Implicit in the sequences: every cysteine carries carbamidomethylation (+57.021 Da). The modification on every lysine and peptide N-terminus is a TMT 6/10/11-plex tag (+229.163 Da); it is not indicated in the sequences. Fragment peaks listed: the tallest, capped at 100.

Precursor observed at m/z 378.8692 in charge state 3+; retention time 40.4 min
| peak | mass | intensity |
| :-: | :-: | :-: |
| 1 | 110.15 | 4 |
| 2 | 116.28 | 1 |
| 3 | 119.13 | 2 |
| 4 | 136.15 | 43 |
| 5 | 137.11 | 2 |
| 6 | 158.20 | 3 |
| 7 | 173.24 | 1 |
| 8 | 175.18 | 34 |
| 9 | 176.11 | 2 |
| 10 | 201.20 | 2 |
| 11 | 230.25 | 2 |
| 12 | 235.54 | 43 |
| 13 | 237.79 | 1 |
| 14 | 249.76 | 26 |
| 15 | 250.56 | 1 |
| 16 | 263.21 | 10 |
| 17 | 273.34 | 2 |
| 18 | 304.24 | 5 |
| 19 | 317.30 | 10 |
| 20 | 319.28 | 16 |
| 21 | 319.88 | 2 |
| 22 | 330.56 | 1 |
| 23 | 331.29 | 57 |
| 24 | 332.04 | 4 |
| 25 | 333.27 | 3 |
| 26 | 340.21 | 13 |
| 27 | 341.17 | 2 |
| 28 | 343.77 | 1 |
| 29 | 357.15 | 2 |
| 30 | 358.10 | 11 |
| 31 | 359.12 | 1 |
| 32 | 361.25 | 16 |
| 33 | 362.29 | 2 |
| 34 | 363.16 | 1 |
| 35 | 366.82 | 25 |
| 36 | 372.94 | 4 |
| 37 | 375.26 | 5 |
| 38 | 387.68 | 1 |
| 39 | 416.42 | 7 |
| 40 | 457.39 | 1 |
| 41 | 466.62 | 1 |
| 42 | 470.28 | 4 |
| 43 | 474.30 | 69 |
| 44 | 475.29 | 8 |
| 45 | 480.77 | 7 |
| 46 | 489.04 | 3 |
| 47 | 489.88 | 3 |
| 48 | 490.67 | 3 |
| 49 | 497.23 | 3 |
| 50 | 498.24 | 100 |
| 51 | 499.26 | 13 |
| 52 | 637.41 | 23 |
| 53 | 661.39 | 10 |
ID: MHYVAER (very strong)
Precursor error: +0.3 ppm | Cleavages seen: 6 of 6 | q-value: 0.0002 | Source protein: AP-2 complex subunit mu (PAPYR_3855, A0ABQ8ULR8) | Residues whose order the peaks leave open: none
Assignments:
110.15 → imm. H
136.15 → imm. Y
158.20 → y1-17
175.18 → y1
249.76 → b2^2
304.24 → y2
319.28 → y5^2
331.29 → b3^2
357.15 → y3-18
361.25 → b1
362.29 → b1 M+1
375.26 → y3
416.42 → b5^2
470.28 → a2
474.30 → y4
475.29 → y4 M+1
480.77 → b6^2
498.24 → b2
499.26 → b2 M+1
637.41 → y5
661.39 → b3

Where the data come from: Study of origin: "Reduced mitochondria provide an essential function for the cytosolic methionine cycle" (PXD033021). Taxon: Paratrimastix pyriformis. Recorded for this sample: material: cells; tmt channels: differential centrifugation subcellular fractions (LOPIT). Proteins were digested with trypsin. Tandem mass spectra were obtained on Orbitrap Fusion by means of CID fragmentation. Fragment m/z values are accurate only to about 0.5.